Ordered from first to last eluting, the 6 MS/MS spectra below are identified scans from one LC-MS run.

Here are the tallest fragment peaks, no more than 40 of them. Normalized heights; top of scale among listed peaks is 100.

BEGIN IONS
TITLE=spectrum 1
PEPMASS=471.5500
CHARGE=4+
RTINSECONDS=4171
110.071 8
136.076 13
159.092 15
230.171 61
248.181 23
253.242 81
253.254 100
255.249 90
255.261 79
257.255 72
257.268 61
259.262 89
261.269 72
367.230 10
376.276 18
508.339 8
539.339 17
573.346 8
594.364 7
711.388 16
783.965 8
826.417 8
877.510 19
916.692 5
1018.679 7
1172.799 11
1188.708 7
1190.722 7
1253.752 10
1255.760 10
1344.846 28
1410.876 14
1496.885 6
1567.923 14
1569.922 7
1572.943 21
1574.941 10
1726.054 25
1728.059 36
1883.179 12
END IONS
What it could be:
1) [TMT6plex]-K[TMT6plex]K[TMT6plex]IDGDYK[TMT6plex] - 90%
Molecular formula: C75[13C]16H151N15[15N]4O22; Monoisotopic mass: 1882.1699 Da; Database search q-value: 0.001; Source protein: Dolichyl-diphosphooligosaccharide--protein glycosyltransferase subunit 1 (MGAL_10B066712, A0A8B6DCU4); Protein positions: 213-220; Taxon: Mytilus galloprovincialis; Residues the ladder does not order: K1-I3, G5-D6
Marked peaks: 136.076 = imm. Y | 230.171 = tag ion | 376.276 = y1 | 539.339 = y2 | 711.388 = y4 | 826.417 = y5 | 916.692 = a2 | 1172.799 = b4 | 1344.846 = b6 | 1883.179 = precursor

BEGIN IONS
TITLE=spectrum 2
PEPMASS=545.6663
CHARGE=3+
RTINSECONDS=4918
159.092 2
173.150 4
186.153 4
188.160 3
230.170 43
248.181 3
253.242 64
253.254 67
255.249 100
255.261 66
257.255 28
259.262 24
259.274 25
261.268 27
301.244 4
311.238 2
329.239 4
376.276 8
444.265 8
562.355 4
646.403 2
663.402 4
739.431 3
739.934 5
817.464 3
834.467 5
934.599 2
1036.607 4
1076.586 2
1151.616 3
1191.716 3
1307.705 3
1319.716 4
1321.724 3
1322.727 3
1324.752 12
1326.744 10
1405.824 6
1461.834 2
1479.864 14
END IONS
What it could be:
1) [TMT6plex]-VDK[TMT6plex]GNTWK[TMT6plex] - 90%
Molecular formula: C66[13C]12H126N15[15N]3O19; Monoisotopic mass: 1633.9760 Da; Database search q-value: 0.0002; Source protein: Sialate O-acetylesterase (MGAL_10B088044, A0A8B6FQ59); Protein positions: 83-90; Taxon: Mytilus galloprovincialis; Residues the ladder does not order: G4-N5
Marked peaks: 159.092 = imm. W | 230.170 = tag ion | 301.244 = a1 | 329.239 = b1 | 376.276 = y1 | 444.265 = b2 | 562.355 = y2 | 663.402 = y3 | 834.467 = y5 | 1191.716 = y6

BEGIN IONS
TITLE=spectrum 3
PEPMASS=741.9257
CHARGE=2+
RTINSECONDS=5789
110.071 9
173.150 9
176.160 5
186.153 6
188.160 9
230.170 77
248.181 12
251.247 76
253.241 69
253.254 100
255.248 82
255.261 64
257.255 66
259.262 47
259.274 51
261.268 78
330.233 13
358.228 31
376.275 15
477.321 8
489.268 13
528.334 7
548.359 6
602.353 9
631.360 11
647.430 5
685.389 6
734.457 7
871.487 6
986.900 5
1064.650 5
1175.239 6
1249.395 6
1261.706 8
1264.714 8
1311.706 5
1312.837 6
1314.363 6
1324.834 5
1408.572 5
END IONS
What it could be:
1) [TMT6plex]-QMLM[Oxidation]SVATK[TMT6plex] - 90%
Molecular formula: C58[13C]8H117N13[15N]2O18S2; Monoisotopic mass: 1481.8352 Da; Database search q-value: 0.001; Residues the ladder does not order: none
Marked peaks: 230.170 = tag ion | 330.233 = a1 | 358.228 = b1 | 376.275 = y1 | 477.321 = y2 | 489.268 = b2 | 548.359 = y3 | 602.353 = b3 | 647.430 = y4 | 685.389 = b4-CH4SO | 734.457 = y5 | 871.487 = b6-CH4SO

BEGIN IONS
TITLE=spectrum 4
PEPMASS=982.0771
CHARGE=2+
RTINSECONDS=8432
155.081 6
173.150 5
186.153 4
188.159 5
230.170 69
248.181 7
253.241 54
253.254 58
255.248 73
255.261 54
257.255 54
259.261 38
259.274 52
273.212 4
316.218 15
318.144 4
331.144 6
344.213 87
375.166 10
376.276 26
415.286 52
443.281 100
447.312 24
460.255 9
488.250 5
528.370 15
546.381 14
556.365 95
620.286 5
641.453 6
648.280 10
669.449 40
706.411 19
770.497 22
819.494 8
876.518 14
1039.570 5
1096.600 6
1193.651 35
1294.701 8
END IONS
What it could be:
1) [TMT6plex]-NVIITPGYGLC[Carbamidomethyl]VAK[TMT6plex] - 99%
Molecular formula: C84[13C]8H153N19[15N]2O23S; Monoisotopic mass: 1962.1378 Da; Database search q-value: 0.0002; Source protein: NAD(P) transhydrogenase, mitochondrial (MGAL_10B079845, A0A8B6HSX3); Protein positions: 907-920; Taxon: Mytilus galloprovincialis; Residues the ladder does not order: none
Marked peaks: 155.081 = internal PG | 230.170 = tag ion | 316.218 = a1 | 318.144 = internal PGY | 331.144 = internal GLC[Carbamidomethyl] | 344.213 = b1 | 375.166 = internal PGYG | 376.276 = y1 | 415.286 = a2 | 443.281 = b2 | 447.312 = y2 | 488.250 = internal PGYGL | 528.370 = a3 | 546.381 = y3 | 556.365 = b3 | 641.453 = a4 | 648.280 = internal PGYGLC[Carbamidomethyl] | 669.449 = b4 | 706.411 = y4 | 770.497 = b5 | 819.494 = y5 | 876.518 = y6 | 1039.570 = y7 | 1096.600 = y8 | 1193.651 = y9 | 1294.701 = y10

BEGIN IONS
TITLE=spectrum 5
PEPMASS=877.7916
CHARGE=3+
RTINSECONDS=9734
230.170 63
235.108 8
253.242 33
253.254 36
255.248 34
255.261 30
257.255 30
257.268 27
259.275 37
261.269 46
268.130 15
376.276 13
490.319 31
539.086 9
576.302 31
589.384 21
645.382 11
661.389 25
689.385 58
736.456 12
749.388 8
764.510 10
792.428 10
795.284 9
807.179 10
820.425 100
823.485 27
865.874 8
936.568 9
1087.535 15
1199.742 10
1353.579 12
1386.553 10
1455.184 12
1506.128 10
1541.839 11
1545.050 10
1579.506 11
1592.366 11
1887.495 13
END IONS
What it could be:
1) [TMT6plex]-VC[Carbamidomethyl]SLMPSTISTEC[Carbamidomethyl]ISFVNK[TMT6plex] - 99%
Molecular formula: C108[13C]8H193N25[15N]2O35S3; Monoisotopic mass: 2630.3524 Da; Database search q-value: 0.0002; Source protein: Saposin (MGAL_10B011361, A0A8B6D0W8); Protein positions: 600-618; Taxon: Mytilus galloprovincialis; Residues the ladder does not order: V1-S3, P6-C13
Marked peaks: 230.170 = tag ion | 376.276 = y1 | 490.319 = y2 | 576.302 = b3 | 589.384 = y3 | 661.389 = a4 | 689.385 = b4 | 736.456 = y4 | 792.428 = a5 | 820.425 = b5 | 823.485 = y5 | 936.568 = y6

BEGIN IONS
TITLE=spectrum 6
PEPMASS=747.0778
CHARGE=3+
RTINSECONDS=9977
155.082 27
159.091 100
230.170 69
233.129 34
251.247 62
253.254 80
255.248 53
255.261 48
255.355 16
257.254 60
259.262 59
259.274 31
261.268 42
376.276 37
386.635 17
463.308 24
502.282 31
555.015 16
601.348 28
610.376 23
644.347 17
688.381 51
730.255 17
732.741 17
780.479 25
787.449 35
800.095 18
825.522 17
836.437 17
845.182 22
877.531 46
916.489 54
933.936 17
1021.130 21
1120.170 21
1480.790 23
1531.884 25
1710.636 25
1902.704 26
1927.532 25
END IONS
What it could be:
1) [TMT6plex]-ASNVSVEPYWPGLFSK[TMT6plex] - 99%
Molecular formula: C100[13C]8H161N21[15N]2O28; Monoisotopic mass: 2238.2090 Da; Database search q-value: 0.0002; Source protein: Large ribosomal subunit protein P1 (MGAL_10B003333, A0A8B6BTE6); Protein positions: 34-49; Taxon: Mytilus galloprovincialis; Residues the ladder does not order: A1-N3, P8-W10, G12-L13
Marked peaks: 159.091 = imm. W | 230.170 = tag ion | 376.276 = y1 | 463.308 = y2 | 502.282 = b3 | 601.348 = b4 | 610.376 = y3 | 688.381 = b5 | 780.479 = y5 | 787.449 = b6 | 877.531 = y6 | 916.489 = b7

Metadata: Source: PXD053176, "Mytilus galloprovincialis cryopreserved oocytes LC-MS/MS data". Derived from Mytilus galloprovincialis. Sample details: material: oocytes; multiplexed conditions: seawater control, DMSO 1.5 M, ethylene glycol 1.5 M, each cryoprotectant with flash freezing or monitored slow freezing; fraction: 7. Peptides were produced with trypsin as the protease. Note that the instrument was LTQ Orbitrap Elite.